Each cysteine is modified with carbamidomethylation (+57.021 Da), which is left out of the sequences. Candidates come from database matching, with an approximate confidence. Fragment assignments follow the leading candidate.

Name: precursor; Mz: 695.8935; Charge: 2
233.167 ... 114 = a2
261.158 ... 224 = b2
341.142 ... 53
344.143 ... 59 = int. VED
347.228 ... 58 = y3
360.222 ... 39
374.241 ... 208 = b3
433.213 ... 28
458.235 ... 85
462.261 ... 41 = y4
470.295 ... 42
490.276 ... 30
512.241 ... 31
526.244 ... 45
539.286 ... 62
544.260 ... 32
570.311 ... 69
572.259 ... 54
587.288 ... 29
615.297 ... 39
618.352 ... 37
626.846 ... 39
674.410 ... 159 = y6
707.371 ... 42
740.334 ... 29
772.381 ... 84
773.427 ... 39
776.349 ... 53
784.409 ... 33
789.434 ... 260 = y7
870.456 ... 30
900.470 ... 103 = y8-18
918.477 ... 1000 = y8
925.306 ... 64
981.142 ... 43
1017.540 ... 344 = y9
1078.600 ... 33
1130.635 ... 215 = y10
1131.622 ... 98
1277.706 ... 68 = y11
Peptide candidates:
- LFLVEDLVDSLK | high
PTMs: none; Theoretical neutral mass: 1389.7755 Da; Matched intensity: 69%; Bonds covered: 8 of 11; From protein: Reticulon-3 (Rtn3, Q9ES97); Location: 880-891; Taxon: Mus musculus; Observed mass: 1389.772 Da

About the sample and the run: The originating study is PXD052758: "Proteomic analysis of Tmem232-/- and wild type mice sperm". The sample analysed here came from Mus musculus. Recorded for this sample: material: sperm from caudal epididymis; time: 8 weeks old; multiplexed genotypes: Tmem232 knockout and wild type. The proteins underwent trypsin digestion. The spectra were recorded on timsTOF Pro. Peaks come from MaxQuant's processed lists, in which most multiply charged fragments are given as 1+.